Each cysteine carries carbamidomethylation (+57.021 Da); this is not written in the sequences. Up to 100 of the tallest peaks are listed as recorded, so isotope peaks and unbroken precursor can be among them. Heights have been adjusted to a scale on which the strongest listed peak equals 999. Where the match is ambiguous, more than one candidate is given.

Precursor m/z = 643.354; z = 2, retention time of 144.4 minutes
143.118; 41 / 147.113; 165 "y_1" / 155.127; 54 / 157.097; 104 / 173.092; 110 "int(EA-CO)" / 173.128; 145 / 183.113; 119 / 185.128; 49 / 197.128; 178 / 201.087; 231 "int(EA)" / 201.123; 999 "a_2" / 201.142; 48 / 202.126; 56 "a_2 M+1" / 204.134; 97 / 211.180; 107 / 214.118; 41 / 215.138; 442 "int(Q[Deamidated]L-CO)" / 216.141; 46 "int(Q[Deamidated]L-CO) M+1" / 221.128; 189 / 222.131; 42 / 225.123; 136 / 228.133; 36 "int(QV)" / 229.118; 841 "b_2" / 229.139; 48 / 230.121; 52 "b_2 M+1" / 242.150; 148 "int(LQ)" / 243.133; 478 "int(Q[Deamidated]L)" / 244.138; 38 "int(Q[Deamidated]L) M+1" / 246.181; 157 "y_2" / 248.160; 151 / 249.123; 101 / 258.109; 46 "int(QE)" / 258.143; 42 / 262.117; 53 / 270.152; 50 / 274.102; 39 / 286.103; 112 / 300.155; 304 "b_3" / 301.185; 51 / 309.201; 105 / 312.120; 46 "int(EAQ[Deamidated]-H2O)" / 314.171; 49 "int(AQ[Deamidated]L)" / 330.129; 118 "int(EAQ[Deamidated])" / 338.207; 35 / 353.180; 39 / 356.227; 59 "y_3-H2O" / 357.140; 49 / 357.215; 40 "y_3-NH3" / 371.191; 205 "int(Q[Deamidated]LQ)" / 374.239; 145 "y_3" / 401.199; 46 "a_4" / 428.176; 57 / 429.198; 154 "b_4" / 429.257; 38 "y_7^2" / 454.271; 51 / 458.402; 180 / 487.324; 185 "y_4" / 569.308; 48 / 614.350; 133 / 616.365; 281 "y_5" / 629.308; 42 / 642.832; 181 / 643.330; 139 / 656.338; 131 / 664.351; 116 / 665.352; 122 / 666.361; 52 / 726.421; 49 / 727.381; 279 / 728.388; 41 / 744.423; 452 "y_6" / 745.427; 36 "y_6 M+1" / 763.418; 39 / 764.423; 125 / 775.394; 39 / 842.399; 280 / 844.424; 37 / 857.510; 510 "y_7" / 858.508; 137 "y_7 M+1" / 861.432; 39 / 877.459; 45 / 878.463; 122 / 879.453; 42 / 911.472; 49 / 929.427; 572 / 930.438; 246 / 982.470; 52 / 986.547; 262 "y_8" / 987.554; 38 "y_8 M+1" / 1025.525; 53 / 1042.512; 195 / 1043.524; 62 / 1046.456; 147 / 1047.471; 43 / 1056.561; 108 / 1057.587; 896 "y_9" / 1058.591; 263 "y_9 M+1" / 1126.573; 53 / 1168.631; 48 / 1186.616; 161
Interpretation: VEAQ[Deamidated]LQELQVK - near certain
Elemental formula: C56H96N14O20 | Bond coverage: 9 of 10 | From protein: Myosin-9 (MYH9, P35579) | Position in protein: 1250-1260 | Taxon: Homo sapiens | Stretches of unproven order: V1-E2

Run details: The analysed material came from Homo sapiens. The study develops improved snoRNA-based (47snoMEN) vectors for gene knock-down and protein replacement in human cells. SILAC proteomics compared the steady-state proteome of a stable U2OS GFP-SMN1 protein replacement line made with the 47snoMEN vector against the parental U2OS line, in three independent experiments with peptide fractionation. Experimental condition: strain: U2OS; material: whole cell lysate; method: SILAC (light vs heavy arginine), Q Exactive Top10 DDA. Proteins were digested with trypsin. How were the ions fragmented? By HCD.